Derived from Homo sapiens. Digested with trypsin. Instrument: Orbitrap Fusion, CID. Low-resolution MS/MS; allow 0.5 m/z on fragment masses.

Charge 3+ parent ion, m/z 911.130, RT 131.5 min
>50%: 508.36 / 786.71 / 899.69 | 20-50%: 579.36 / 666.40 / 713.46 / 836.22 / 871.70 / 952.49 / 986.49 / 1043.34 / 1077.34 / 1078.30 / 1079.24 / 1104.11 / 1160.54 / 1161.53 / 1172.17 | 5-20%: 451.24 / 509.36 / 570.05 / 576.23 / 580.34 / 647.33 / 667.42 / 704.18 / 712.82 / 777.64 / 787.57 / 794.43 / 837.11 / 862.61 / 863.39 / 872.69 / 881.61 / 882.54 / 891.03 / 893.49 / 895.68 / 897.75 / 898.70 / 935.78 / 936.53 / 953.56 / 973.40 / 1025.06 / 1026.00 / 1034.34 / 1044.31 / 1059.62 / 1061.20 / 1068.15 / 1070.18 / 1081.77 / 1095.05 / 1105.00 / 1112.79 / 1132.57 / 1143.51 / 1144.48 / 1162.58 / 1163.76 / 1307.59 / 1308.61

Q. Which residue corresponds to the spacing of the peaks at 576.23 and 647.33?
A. Observed difference: 71.10. Matching residue: alanine (A). Residue mass: 71.04.

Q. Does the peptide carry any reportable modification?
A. Reportable modification: yes; a TMTpro tag on K24.

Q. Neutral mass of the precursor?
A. First m/z − 1.00728, then × 3: 2730.368 Da.

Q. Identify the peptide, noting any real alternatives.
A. {"NFQWANTGAAVFGTQSVGTQSAGK[TMTpro]": "99%"}

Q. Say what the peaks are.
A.
786.71	y13^2+
508.36	y2
666.40	y4
1160.54	b11
952.49	y7
836.22	y14^2+
871.70	y15^2+
579.36	y3
986.49	y18^2+
953.56	y7 iso1
1143.51	b11-NH3
509.36	y2 iso1
712.82	y12^2+
451.24	y1
570.05	y9^2+
667.42	y4 iso1
935.78	y17^2+
1307.59	b12
1112.79	b22^2+
647.33	b5
973.40	b9-NH3
1144.48	b11-NH3 iso1
576.23	b4
794.43	y5
580.34	y3 iso1
1068.15	b21-H2O^2+

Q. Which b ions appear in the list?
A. b4, b5, b11, b12 and b22.

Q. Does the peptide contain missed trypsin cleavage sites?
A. None.

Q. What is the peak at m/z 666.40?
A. m/z 666.40 is identified as y4, representing the last 4 residues (SAGK), charge 1+.

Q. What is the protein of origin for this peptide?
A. E3 SUMO-protein ligase RanBP2 (RANBP2, P49792), residues 2869 to 2892.